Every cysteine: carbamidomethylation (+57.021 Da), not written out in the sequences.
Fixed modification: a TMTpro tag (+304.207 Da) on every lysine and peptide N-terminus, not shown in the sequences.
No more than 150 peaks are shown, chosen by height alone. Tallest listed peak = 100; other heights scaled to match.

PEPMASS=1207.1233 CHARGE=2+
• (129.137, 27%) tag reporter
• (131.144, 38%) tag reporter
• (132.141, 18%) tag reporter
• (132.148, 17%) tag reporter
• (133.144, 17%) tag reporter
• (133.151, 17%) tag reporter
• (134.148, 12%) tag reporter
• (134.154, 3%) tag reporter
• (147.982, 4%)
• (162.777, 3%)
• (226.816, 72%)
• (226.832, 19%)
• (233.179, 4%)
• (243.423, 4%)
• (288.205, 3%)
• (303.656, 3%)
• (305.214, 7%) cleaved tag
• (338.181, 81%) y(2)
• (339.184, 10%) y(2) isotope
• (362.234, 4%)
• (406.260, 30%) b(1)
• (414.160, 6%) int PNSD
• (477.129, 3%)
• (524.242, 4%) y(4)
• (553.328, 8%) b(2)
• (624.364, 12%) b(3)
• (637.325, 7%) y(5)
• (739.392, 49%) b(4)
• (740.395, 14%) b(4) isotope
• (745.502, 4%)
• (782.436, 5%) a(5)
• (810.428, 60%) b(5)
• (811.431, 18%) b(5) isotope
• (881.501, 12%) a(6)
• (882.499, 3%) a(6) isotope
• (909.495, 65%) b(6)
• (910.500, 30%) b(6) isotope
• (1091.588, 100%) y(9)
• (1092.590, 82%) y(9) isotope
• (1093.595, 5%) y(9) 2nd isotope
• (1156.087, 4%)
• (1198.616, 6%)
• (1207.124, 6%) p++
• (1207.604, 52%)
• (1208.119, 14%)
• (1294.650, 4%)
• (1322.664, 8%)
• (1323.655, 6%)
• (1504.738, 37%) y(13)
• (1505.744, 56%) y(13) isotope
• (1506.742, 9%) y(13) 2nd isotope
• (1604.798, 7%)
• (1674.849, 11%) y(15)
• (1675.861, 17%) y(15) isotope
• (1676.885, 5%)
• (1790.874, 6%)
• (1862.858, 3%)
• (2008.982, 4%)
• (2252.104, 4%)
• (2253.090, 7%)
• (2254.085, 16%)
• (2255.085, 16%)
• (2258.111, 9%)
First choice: TFADAVPNSDPLMILADYR, firm
PTMs: only the fixed ones | Calculated mass: 2412.2320 Da | Backbone bonds with an ion: 10 of 18 | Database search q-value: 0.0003 | Observed mass: 2412.232 Da | Order taken from the database: P7-D10, P11-I14, A16-D17, Y18-R19

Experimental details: Proteins were cut into peptides with trypsin. Recorded on Orbitrap Fusion Lumos.